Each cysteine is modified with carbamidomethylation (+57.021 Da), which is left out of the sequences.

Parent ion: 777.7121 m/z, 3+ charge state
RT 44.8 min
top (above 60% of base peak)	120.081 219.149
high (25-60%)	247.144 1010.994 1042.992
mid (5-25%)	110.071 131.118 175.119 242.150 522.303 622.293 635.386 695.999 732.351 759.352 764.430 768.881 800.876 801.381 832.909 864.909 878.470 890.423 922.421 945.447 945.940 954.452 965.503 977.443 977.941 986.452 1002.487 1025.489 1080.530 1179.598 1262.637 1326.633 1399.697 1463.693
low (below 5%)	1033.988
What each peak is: 175.12 = y1 +R | 522.30 = y4 +SFI | 635.39 = y5 +I | 764.43 = y6 +E | 878.47 = y7 +N | 965.50 = y8 +S | 1080.53 = y9 +D | 1179.60 = y10 +V | 1326.63 = y11 +M[Oxidation] | 1463.69 = y12 +H | 732.35 = y12++ | 800.88 = y13++ +H | 864.91 = y15++ +GA | 922.42 = y16++ +D | 986.45 = y17++ +Q | 1042.99 = y18++ +L | 247.14 = b2 +FV | 1262.64 = y11-CH4SO | 1399.70 = y12-CH4SO | 768.88 = y13-CH4SO++ | 832.91 = y15-CH4SO++ | 890.42 = y16-CH4SO++ | 954.45 = y17-CH4SO++ | 977.44 = y17-H2O++ | 977.94 = y17-NH3++ | 1010.99 = y18-CH4SO++ | 1033.99 = y18-H2O++ | 219.15 = a2 | 242.15 = int(LQ) | 110.07 = imm H | 120.08 = imm F | 801.38 = y13++ 13C
Peptide call: FVLQDGAHHM[Oxidation]VDSNEISFIR [0.99]
Theoretical neutral mass: 2330.1114 Da | Precursor error: +1.3 ppm | Matched intensity: 91% | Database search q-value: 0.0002 | Source protein: Elongation factor G, mitochondrial (GFM1, Q96RP9) | Residues: 609-628 | Organism: Homo sapiens | Order taken from the database: F1-V2, G6-A7, S17-I19

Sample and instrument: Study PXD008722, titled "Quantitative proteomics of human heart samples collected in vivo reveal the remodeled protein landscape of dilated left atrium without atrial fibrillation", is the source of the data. Species of origin: Homo sapiens. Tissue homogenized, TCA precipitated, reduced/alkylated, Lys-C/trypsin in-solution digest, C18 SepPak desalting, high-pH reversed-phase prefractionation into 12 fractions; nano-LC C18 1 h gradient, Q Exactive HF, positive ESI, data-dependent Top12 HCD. Conditions of this sample: material: right atrium biopsy; clinical group: mitral valve regurgitation; fraction: 1. Proteins were subjected to digestion with trypsin. Fragmented using HCD.